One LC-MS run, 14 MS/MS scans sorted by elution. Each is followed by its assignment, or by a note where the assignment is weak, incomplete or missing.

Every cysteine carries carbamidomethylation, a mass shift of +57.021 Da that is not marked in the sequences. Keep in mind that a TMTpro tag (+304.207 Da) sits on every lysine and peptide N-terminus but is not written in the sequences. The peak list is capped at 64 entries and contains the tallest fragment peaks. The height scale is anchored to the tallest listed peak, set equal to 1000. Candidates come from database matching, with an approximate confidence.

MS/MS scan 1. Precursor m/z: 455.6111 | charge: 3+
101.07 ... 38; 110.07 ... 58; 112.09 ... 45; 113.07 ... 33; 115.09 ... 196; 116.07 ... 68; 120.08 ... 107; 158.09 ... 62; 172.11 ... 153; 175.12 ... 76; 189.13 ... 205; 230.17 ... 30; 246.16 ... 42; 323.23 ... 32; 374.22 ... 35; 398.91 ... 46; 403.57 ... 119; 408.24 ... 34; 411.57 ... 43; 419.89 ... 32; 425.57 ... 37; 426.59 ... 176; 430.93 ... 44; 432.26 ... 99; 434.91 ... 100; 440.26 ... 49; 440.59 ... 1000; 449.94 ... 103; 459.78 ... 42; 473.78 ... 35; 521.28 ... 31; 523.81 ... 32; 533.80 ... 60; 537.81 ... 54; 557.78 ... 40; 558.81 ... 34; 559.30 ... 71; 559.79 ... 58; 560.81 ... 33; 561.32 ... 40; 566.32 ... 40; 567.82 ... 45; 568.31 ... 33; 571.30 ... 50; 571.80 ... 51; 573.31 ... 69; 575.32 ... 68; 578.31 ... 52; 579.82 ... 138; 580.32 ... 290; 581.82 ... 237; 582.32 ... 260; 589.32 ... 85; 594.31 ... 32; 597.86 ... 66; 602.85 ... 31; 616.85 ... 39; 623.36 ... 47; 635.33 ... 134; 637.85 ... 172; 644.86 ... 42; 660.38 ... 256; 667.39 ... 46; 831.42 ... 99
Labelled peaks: none made
Possible sequences: unknown

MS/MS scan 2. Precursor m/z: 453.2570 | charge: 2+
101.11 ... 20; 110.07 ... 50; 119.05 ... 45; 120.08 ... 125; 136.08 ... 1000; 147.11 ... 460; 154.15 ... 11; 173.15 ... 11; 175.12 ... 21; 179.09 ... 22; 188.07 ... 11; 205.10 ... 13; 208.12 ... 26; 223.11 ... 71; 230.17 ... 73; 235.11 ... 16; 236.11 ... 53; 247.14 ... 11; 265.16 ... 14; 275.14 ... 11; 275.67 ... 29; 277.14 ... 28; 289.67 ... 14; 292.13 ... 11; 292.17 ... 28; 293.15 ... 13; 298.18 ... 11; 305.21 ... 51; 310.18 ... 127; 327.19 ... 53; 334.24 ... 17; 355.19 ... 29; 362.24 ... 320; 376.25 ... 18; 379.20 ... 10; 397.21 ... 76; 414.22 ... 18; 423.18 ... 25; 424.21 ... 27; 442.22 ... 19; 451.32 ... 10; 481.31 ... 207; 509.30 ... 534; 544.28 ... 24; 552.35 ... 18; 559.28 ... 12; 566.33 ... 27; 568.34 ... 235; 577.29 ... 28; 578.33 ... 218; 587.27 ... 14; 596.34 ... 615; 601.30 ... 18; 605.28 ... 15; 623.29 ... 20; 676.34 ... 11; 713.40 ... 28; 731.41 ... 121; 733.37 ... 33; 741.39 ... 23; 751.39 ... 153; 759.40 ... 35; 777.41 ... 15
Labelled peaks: none made
Possible sequences: no reliable match

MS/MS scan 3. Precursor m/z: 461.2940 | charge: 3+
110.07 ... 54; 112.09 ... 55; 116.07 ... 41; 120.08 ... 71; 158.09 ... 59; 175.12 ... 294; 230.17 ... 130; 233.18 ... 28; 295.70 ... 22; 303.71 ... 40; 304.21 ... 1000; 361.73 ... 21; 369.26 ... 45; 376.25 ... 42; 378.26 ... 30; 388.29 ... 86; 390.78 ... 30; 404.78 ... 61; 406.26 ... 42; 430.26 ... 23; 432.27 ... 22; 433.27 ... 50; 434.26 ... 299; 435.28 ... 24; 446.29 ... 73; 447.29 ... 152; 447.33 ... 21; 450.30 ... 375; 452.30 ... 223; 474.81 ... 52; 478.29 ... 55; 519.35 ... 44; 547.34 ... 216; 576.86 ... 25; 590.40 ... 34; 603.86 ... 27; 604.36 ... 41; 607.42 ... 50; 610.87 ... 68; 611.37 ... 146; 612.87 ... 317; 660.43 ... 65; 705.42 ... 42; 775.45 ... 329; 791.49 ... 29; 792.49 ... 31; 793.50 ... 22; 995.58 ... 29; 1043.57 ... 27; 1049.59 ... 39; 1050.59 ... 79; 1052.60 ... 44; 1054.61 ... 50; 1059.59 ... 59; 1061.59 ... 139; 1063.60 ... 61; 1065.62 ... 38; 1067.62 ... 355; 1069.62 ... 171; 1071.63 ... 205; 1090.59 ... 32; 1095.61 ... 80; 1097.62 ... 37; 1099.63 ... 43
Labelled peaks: none made
Possible sequences: no confident match

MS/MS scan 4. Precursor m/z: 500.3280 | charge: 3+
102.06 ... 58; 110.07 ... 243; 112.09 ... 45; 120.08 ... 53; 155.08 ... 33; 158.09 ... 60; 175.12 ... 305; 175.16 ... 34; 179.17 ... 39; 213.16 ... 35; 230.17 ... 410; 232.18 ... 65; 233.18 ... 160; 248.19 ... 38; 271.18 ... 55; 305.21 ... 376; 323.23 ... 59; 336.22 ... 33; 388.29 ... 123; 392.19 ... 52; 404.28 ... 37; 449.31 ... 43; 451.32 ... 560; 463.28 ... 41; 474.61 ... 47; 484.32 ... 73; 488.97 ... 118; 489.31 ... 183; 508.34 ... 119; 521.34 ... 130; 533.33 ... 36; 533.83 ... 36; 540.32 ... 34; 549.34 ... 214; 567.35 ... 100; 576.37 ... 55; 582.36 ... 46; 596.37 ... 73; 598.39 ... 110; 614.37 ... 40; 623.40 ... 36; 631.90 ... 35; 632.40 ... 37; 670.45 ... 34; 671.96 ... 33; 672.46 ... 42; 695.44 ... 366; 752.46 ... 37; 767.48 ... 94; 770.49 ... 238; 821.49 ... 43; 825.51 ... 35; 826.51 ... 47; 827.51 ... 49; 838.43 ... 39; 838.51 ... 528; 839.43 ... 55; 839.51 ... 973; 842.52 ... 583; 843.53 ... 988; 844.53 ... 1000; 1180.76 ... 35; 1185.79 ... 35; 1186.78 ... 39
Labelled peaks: none made
Possible sequences: unknown

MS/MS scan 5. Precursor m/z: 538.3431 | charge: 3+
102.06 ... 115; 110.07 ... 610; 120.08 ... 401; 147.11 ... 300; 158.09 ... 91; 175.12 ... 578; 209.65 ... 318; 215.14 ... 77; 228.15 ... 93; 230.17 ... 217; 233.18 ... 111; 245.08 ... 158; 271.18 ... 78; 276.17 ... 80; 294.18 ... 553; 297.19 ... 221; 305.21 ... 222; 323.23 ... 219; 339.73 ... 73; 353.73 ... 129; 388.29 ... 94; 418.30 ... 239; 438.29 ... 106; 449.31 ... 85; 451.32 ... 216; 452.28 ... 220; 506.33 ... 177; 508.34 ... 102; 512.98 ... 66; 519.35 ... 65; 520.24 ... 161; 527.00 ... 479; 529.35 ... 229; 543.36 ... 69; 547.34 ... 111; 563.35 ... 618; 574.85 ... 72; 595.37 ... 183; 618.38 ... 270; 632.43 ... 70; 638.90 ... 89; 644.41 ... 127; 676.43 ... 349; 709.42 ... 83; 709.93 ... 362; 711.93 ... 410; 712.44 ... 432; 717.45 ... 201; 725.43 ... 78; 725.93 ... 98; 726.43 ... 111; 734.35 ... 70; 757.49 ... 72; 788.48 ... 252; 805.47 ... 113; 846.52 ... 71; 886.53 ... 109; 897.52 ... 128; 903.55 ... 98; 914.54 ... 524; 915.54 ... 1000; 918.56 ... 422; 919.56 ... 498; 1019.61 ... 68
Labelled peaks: none made
Possible sequences: unidentified

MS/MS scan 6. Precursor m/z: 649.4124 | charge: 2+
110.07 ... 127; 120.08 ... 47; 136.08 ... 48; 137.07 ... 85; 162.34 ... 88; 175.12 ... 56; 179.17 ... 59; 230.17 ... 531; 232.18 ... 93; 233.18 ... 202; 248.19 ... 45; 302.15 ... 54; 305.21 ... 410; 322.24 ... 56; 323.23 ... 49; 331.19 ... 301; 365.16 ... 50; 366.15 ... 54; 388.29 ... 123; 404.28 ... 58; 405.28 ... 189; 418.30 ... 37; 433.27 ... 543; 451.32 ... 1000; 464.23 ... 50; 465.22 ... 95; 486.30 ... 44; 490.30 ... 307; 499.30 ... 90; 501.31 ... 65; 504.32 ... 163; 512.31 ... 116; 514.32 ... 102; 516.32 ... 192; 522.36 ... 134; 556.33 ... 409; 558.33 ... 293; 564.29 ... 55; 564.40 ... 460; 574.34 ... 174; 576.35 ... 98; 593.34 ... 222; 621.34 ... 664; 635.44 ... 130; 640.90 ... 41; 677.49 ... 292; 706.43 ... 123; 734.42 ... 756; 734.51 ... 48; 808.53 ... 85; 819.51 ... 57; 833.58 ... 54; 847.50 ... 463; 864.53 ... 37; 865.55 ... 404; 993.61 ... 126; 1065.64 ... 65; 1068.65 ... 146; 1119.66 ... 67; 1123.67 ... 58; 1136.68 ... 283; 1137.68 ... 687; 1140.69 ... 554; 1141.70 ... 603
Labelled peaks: none made
Possible sequences: none found

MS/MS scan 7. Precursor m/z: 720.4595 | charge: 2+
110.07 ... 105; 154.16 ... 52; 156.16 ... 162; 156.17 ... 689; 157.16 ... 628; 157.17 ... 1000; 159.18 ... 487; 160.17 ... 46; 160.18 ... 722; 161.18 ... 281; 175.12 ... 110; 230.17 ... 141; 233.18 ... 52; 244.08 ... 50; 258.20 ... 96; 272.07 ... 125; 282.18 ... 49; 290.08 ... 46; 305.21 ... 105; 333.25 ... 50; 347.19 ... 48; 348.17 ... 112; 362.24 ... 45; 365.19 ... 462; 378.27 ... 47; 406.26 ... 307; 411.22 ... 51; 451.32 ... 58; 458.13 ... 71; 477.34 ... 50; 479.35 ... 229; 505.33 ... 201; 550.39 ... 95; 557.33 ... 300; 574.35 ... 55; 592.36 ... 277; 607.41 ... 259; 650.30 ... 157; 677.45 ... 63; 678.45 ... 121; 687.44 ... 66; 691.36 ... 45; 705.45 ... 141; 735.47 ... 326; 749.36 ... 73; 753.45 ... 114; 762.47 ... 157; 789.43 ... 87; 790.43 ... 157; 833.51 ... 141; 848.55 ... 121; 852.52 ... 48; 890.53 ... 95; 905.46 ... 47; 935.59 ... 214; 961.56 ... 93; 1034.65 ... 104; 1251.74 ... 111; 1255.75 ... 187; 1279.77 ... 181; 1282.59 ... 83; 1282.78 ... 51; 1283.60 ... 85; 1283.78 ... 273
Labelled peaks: 305.21: whole tag, 378.27: a1, 406.26: b1, 451.32: y1, 477.34: a2, 505.33: b2, 550.39: y2, 890.53: b6, 935.59: y6, 1034.65: y7
Possible sequences:
- TVANVTVK, probability 0.55
- other, probability 0.45

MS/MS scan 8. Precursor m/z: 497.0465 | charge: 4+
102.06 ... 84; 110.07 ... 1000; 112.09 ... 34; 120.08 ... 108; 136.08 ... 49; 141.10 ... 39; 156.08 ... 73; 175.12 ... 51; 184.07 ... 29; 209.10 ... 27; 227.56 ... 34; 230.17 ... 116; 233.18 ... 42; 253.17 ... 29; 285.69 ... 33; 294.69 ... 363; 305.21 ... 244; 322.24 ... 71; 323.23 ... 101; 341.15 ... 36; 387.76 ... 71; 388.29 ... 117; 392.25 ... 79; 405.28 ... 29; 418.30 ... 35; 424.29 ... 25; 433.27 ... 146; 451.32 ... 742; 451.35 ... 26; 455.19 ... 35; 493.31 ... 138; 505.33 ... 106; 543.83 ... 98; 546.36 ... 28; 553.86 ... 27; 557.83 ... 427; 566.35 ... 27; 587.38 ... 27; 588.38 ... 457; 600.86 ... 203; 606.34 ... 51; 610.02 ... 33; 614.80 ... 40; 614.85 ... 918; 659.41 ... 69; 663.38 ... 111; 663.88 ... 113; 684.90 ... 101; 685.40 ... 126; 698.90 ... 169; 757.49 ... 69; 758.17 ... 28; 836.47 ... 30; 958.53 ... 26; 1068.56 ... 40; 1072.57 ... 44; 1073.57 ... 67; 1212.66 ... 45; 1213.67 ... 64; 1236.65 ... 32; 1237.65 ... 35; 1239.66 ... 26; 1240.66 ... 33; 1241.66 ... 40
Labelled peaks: none made
Possible sequences: none found

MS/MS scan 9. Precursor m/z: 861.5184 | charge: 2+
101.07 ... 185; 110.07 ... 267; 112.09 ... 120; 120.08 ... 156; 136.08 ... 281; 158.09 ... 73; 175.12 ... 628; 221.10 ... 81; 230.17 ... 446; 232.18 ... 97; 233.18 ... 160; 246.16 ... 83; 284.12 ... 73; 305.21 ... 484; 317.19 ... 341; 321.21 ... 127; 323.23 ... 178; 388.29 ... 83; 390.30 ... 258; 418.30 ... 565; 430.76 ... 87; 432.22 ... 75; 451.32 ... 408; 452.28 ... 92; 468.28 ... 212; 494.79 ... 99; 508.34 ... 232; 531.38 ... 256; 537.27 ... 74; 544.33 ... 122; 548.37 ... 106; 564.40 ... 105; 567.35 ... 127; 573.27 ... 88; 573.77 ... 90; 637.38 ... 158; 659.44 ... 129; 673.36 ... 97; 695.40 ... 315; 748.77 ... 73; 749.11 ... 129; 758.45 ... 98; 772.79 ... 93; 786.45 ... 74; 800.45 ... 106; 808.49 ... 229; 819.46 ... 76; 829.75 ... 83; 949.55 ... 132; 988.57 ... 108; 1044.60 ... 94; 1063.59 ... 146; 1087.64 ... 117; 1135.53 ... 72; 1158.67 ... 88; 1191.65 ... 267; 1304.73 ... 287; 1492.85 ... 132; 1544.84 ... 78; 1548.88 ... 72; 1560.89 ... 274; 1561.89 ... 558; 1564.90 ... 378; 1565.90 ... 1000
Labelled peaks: 101.07: imm. Q, 112.09: imm. R-17, 120.08: imm. F, 158.09: y1-17, 175.12: y1, 305.21: whole tag, 390.30: a1, 418.30: b1, 531.38: b2, 659.44: b3, 949.55: y8, 988.57: b6, 1063.59: y9, 1087.64: b7, 1191.65: y10, 1304.73: y11
Possible sequences:
- LLQNSQVFSLIR, probability 0.25
- LLQNSQVFSIIR, probability 0.25
- LIQNSQVFSLIR, probability 0.25
- LLQNSQVFSLLR, probability 0.25

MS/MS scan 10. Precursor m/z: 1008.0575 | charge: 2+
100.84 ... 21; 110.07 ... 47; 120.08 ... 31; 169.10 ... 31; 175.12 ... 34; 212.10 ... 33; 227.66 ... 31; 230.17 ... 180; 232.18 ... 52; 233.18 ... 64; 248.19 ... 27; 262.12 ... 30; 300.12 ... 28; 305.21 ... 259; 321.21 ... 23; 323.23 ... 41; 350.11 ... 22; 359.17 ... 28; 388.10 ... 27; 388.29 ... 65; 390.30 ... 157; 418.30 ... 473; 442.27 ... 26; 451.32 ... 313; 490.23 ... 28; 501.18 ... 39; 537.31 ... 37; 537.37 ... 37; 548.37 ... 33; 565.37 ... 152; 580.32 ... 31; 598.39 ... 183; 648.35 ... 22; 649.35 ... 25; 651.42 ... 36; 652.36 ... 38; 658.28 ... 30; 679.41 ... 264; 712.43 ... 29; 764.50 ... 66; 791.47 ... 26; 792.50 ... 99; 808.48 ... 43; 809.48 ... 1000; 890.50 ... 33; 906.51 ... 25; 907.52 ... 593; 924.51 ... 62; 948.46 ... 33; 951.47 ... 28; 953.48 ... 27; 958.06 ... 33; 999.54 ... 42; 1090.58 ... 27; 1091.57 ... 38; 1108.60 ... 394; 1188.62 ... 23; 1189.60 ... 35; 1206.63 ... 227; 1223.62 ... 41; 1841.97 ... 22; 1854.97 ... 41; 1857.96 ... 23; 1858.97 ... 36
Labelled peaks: none made
Possible sequences: no reliable match

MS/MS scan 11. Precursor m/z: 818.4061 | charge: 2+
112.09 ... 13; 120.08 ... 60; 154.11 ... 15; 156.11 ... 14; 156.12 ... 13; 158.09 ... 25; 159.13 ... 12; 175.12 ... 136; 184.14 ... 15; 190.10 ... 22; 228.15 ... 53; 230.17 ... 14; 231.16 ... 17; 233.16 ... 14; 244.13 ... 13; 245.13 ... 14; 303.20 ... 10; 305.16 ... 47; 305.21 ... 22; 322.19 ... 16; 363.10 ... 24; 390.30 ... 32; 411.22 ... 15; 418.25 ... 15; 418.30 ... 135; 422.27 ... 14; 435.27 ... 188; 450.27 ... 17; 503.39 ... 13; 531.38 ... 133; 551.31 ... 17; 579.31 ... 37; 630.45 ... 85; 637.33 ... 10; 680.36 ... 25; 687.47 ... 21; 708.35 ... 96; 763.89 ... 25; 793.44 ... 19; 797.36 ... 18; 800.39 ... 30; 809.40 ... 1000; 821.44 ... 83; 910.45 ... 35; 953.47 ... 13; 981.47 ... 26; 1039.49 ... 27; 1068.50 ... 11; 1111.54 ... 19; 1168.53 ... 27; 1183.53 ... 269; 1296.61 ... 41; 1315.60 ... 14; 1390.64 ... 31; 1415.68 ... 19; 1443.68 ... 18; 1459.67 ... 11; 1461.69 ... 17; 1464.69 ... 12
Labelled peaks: none made
Possible sequences: no reliable match

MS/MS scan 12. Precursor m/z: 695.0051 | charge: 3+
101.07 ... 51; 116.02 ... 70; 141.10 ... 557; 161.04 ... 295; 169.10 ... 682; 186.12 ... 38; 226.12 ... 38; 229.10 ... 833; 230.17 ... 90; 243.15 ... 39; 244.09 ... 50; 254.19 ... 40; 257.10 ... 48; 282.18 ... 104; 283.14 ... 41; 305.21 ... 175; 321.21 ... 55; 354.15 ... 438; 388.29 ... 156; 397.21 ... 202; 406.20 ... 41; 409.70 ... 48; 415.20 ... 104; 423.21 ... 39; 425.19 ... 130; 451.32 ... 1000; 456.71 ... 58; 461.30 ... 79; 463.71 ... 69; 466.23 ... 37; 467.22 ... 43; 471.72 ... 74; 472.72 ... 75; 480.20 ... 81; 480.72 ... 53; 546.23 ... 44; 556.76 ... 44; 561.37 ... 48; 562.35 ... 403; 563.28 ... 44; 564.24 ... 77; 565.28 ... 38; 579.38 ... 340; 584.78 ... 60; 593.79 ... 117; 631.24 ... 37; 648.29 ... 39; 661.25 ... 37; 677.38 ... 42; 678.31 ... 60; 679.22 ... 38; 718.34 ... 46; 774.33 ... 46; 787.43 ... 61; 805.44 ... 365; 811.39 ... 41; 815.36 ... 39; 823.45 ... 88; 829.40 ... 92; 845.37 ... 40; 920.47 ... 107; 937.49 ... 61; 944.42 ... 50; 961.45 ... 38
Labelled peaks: none made
Possible sequences: no reliable match

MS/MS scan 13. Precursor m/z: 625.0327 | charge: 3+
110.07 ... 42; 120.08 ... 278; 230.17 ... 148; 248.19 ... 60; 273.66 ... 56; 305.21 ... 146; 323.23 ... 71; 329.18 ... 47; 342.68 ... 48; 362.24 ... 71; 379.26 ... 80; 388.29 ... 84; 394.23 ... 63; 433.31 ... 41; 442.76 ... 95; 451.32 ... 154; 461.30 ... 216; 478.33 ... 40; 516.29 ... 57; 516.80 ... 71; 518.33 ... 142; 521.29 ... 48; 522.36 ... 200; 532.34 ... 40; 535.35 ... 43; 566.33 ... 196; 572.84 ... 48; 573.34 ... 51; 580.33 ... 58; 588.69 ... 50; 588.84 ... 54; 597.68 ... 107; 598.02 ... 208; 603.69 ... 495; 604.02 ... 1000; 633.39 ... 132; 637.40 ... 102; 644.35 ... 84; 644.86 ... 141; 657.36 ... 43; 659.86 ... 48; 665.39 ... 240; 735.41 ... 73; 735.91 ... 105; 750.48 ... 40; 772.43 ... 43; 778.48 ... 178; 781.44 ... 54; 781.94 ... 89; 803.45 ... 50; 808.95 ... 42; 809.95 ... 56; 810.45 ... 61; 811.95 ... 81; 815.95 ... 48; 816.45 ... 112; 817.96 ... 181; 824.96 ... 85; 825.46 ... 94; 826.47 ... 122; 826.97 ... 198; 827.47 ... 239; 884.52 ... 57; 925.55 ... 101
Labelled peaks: none made
Possible sequences: no confident match

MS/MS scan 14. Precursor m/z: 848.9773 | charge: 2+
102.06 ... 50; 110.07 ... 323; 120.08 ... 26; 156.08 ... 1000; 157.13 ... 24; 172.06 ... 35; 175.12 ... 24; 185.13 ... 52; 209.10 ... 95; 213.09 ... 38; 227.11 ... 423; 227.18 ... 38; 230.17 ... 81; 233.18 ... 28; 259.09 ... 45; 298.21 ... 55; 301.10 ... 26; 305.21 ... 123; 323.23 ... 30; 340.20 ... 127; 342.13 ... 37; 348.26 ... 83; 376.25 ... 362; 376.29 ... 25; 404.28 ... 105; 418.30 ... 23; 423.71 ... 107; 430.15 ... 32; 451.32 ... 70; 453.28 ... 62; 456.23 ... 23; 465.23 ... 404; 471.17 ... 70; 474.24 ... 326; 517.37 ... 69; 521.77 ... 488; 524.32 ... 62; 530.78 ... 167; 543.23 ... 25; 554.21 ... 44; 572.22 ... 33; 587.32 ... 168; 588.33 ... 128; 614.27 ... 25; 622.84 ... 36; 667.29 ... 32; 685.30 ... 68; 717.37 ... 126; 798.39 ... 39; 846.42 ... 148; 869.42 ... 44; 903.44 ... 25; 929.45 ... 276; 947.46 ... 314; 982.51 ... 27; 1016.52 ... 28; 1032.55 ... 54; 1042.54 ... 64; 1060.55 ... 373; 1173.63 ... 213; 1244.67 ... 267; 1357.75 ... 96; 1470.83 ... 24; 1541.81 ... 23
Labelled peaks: none made
Possible sequences: unknown

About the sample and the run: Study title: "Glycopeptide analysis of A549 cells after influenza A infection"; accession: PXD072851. Cells lysed in strong lysis buffer, trypsin digestion, TMT labelling, glycopeptide enrichment with phenylboronic acid beads (glyco proteome), off-line pre-fractionation, nano-LC-MS/MS on Orbitrap (Q Exactive Plus / Exploris 480). Sample conditions: organism: Homo sapiens; influenza A virus; strain: A549; material: cells; fraction: F13. Proteolysis: trypsin. The technique used to fragment the peptides was HCD.